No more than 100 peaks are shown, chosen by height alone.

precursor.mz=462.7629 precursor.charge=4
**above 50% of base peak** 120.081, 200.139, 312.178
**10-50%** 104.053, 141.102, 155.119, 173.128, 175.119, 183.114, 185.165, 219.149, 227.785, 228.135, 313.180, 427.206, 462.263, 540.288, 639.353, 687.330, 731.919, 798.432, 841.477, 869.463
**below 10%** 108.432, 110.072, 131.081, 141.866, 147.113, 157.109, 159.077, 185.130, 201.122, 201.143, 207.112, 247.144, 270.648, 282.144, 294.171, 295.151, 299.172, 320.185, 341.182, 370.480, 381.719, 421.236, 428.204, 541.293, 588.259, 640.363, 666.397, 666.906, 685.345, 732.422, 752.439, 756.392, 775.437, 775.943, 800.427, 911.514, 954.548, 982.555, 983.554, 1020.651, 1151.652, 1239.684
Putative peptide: NIASMVRPGGLLVIDHR
Confidence: almost certain
Modifications: none
Molecular formula: C80H138N26O22S
Monoisotopic mass: 1847.0200 Da
Mass error: +1.4 ppm
Bond coverage: 11 of 16
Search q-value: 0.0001
Residues whose order the peaks leave open: N1-I2, V6-P8, G9-L11
What each peak is:
312.18,y2
200.14,a2
540.29,y4
639.35,y5
427.21,y3
869.46,b8
175.12,y1
313.18,y2 isotope
228.14,b2
841.48,a8
104.05,Imm-M
731.92,y13^2
775.44,y14^2
110.07,Imm-H
201.14,a2 isotope
159.08,int(AS)
131.08,int(AS-28)
752.44,y6
732.42,y13^2 isotope
270.65,y4^2
541.29,y4 isotope
299.17,b3
666.40,y12^2
775.94,y14^2 isotope
157.11,y1-18
320.19,y5^2
295.15,y2-17
282.14,b3-17
185.13,int(IA)

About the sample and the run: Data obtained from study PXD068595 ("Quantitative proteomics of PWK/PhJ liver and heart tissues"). Sample species: Mus musculus. Recorded for this sample: strain: PWK/PhJ; material: heart. Peptides were generated by digestion with trypsin. Fragmentation: HCD; instrument: Orbitrap Exploris 480.